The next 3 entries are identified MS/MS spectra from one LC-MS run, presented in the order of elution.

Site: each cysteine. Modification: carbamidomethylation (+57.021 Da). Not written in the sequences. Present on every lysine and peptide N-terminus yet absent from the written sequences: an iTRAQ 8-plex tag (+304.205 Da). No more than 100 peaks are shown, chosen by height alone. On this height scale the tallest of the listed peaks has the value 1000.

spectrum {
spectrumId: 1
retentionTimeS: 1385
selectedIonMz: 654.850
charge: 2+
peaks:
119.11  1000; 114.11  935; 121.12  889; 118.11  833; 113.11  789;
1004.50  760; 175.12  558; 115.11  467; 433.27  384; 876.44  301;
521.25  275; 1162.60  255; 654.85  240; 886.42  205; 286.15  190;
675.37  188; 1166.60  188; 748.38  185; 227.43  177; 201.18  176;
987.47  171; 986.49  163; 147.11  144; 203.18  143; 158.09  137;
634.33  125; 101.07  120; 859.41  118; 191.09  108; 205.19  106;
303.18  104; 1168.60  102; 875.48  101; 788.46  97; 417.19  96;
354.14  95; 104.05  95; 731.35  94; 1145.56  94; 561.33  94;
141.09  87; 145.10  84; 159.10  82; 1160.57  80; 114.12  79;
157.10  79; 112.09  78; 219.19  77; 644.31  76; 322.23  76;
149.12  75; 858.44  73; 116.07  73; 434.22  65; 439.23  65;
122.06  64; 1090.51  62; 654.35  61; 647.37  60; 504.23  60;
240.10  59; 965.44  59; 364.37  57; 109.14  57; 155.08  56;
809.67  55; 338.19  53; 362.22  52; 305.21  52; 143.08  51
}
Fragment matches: 175.12 -> y(1) +R | 303.18 -> y(2) +Q | 434.22 -> y(3) +M | 521.25 -> y(4) +S | 634.33 -> y(5) +I | 748.38 -> y(6) +N | 876.44 -> y(7) +Q | 433.27 -> b(1) +Q | 561.33 -> b(2) +Q | 675.37 -> b(3) +N | 788.46 -> b(4) +I | 875.48 -> b(5) +S | 158.09 -> y(1)-NH3 | 286.15 -> y(2)-NH3 | 417.19 -> y(3)-NH3 | 504.23 -> y(4)-NH3 | 731.35 -> y(6)-NH3 | 859.41 -> y(7)-NH3 | 858.44 -> b(5)-NH3 | 647.37 -> a(3) | 654.85 -> precursor^2 | 101.07 -> Imm-Q | 104.05 -> Imm-M | 112.09 -> Imm-R-NH3 | 305.21 -> cleaved tag | 113.11 -> reporter ion | 114.11 -> reporter ion | 114.12 -> reporter ion | 115.11 -> reporter ion | 118.11 -> reporter ion | 119.11 -> reporter ion | 121.12 -> reporter ion
Best candidate: QQNISMQR
Estimated probability: 99%
Elemental formula: C46[13C]7H93N18[15N]O17S
Calculated mass: 1307.6923 Da
Bonds covered: 7 of 7
Stretches of unproven order: none

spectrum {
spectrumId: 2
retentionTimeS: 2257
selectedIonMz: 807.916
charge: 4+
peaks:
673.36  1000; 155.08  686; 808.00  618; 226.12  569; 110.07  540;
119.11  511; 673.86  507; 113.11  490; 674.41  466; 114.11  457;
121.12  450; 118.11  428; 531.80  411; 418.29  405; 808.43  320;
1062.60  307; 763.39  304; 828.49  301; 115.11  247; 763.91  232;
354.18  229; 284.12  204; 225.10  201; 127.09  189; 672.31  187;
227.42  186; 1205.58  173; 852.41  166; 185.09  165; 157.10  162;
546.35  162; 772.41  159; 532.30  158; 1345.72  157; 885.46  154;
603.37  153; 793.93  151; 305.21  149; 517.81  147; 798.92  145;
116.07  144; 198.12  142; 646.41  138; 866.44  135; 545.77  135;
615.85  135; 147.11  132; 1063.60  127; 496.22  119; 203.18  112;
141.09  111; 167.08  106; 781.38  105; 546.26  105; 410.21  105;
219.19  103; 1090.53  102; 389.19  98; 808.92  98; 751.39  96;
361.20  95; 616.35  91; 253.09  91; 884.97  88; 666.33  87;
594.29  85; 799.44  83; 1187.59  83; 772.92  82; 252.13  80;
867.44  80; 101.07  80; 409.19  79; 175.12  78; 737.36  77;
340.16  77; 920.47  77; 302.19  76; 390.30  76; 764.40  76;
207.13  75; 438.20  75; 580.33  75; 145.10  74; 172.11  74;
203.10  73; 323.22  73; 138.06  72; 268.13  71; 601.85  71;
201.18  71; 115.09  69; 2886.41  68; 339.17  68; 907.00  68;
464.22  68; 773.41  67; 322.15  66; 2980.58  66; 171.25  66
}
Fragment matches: 203.10 -> y(2) +SP | 340.16 -> y(3) +H | 781.38 -> y(8) | 852.41 -> y(9) +A | 1205.58 -> y(13) | 418.29 -> b(1) +L | 546.35 -> b(2) +Q | 603.37 -> b(3) +G | 674.41 -> b(4) +A | 828.49 -> b(6) +PG | 1062.60 -> b(8) +PH | 531.80 -> b(8)^2 | 580.33 -> b(9)^2 +P | 615.85 -> b(10)^2 +A | 1345.72 -> b(11) +D | 673.36 -> b(11)^2 | 772.41 -> b(13)^2 +PT | 884.97 -> b(16)^2 +APG | 185.09 -> y(2)-H2O | 322.15 -> y(3)-H2O | 1090.53 -> y(12)-H2O | 545.77 -> y(12)-H2O^2 | 546.26 -> y(12)-NH3^2 | 1187.59 -> y(13)-H2O | 594.29 -> y(13)-H2O^2 | 763.39 -> b(13)-H2O^2 | 763.91 -> b(13)-NH3^2 | 798.92 -> b(14)-H2O^2 | 390.30 -> a(1) | 646.41 -> a(4) | 127.09 -> int PG-CO | 155.08 -> int PG | 157.10 -> int GV | 225.10 -> int HS | 226.12 -> int GAP | 252.13 -> int PGP | 253.09 -> int DH | 284.12 -> int PAD | 354.18 -> int QGAP | 389.19 -> int PGPH | 409.19 -> int GVDH | 410.21 -> int PGAPS | 101.07 -> Imm-Q | 110.07 -> Imm-H | 113.11 -> reporter ion | 114.11 -> reporter ion | 115.11 -> reporter ion | 118.11 -> reporter ion | 119.11 -> reporter ion | 121.12 -> reporter ion | 532.30 -> b(8)^2 13C | 616.35 -> b(10)^2 13C | 673.86 -> b(11)^2 13C | 885.46 -> b(16)^2 13C | 1063.60 -> b(8) 13C
Best candidate: LQGAPGPHPADPTAPGAPSPGAQAGLGVDHSP
Estimated probability: 99%
Elemental formula: C134[13C]7H218N41[15N]O45
Calculated mass: 3227.6266 Da
Bonds covered: 16 of 31
Stretches of unproven order: P5-G6, P7-H8, P12-T13, A14-G16, A17-S19, P20-Q23, G25-D29, S31-P32

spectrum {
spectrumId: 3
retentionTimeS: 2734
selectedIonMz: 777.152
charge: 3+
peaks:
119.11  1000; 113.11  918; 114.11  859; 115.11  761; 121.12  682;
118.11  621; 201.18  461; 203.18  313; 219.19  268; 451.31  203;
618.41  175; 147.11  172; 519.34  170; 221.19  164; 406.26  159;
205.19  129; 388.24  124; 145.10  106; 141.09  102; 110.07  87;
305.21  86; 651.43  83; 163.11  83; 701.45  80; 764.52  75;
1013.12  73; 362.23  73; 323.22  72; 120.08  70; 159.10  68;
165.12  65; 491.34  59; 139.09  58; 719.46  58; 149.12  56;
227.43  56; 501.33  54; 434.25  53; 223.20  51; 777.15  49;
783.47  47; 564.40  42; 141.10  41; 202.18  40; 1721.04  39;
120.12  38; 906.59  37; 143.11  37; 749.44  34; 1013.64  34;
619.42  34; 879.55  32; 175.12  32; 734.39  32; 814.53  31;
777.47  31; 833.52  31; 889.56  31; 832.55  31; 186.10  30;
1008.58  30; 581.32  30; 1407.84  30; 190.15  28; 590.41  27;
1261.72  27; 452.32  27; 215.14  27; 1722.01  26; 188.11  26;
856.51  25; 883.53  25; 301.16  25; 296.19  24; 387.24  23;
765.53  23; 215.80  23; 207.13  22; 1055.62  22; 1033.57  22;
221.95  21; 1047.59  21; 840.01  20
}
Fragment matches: 451.31 -> y(1) +K | 564.40 -> y(2) +I | 651.43 -> y(3) +S | 764.52 -> y(4) +L | 879.55 -> y(5) +D | 1008.58 -> y(6) +E | 749.44 -> y(8)^2 +GK | 856.51 -> y(10)^2 +TL | 406.26 -> b(1) +T | 519.34 -> b(2) +L | 618.41 -> b(3) +V | 719.46 -> b(4) +T | 832.55 -> b(5) +L | 889.56 -> b(6) +G | 783.47 -> b(9)^2 +KED | 840.01 -> b(10)^2 +L | 883.53 -> b(11)^2 +S | 501.33 -> b(2)-H2O | 701.45 -> b(4)-H2O | 814.53 -> b(5)-H2O | 491.34 -> a(2) | 590.41 -> a(3) | 777.15 -> precursor^3 | 734.39 -> int GKED | 305.21 -> cleaved tag | 113.11 -> reporter ion | 114.11 -> reporter ion | 115.11 -> reporter ion | 118.11 -> reporter ion | 119.11 -> reporter ion | 120.12 -> reporter ion | 121.12 -> reporter ion | 452.32 -> y(1) 13C | 619.42 -> b(3) 13C | 765.53 -> y(4) 13C
Best candidate: TLVTLGKEDLSIK
Estimated probability: 99%
Elemental formula: C84[13C]21H185N24[15N]3O30
Calculated mass: 2328.4396 Da
Bonds covered: 12 of 12
Stretches of unproven order: none

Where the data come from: The origin of the sample is Capra hircus. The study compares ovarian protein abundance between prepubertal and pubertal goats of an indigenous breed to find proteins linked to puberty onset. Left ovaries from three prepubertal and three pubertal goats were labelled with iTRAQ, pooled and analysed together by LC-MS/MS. The sample: strain: Anhui white goat; material: ovary; itraq mix: prepubertal and pubertal ovaries. Digestion: trypsin. Spectra were acquired on Q Exactive HF.